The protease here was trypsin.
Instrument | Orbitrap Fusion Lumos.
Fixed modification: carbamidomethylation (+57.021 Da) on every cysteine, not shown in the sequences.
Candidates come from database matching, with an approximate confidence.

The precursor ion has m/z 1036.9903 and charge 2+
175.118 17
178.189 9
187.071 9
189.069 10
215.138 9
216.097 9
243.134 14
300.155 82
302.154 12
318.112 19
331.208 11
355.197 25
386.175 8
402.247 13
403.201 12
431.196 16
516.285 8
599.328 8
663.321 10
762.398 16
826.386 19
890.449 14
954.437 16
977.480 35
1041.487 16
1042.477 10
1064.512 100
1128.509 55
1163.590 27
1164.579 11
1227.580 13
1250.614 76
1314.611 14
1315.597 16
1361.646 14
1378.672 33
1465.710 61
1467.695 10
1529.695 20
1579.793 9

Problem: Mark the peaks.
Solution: y1 +R (175.118) | y3 +GV (331.208) | y4 +A (402.247) | y6 +NM(ox) (663.321) | y7 +Y (826.386) | y8 +Q (954.437) | y9 +S (1041.487) | y10 +S (1128.509) | y11 +V (1227.580) | y12 +S (1314.611) | y14 +SQ (1529.695) | b2 +LE (243.134) | b3 +G (300.155) | b4 +M (431.196) | y6-CH4SO (599.328) | y8-CH4SO (890.449) | y9-CH4SO (977.480) | y10-CH4SO (1064.512) | y12-CH4SO (1250.614) | y13-CH4SO (1378.672) | y14-CH4SO (1465.710) | a2 (215.138) | a4 (403.201) | GML internal (302.154) | EGM internal (318.112)

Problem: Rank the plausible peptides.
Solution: LEGMLSQSVSSQYNM(ox)AGVR (prob. 99%)